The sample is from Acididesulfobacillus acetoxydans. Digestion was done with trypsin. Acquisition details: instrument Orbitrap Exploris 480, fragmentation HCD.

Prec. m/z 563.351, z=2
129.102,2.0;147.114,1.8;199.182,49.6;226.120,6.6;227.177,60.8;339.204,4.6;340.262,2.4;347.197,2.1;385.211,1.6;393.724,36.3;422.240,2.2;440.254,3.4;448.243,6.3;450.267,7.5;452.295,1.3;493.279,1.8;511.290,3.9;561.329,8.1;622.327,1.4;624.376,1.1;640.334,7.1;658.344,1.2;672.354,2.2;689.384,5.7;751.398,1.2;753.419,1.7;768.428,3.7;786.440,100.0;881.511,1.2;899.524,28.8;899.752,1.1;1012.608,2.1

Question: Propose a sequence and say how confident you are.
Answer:
1. LIIPQLTAEK | very strong, 99%

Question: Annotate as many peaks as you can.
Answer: 147.114 is y1, 347.197 is y3, 448.243 is y4, 561.329 is y5, 689.384 is y6, 786.440 is y7, 393.724 is y7^2, 899.524 is y8, 450.267 is y8^2, 1012.608 is y9, 227.177 is b2, 340.262 is b3, 129.102 is y1-H2O, 672.354 is y6-NH3, 768.428 is y7-H2O, 385.211 is y7-NH3^2, 881.511 is y8-H2O, 199.182 is a2, 226.120 is internal PQ, 339.204 is internal IPQ, 440.254 is internal PQLT, 511.290 is internal PQLTA, 640.334 is internal PQLTAE

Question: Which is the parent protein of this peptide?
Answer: Ribosome-recycling factor (frr, A0A8S0WHA8), residues 100 to 109.

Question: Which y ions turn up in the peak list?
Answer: y1, y3, y4, y5, y6, y7, y8 and y9.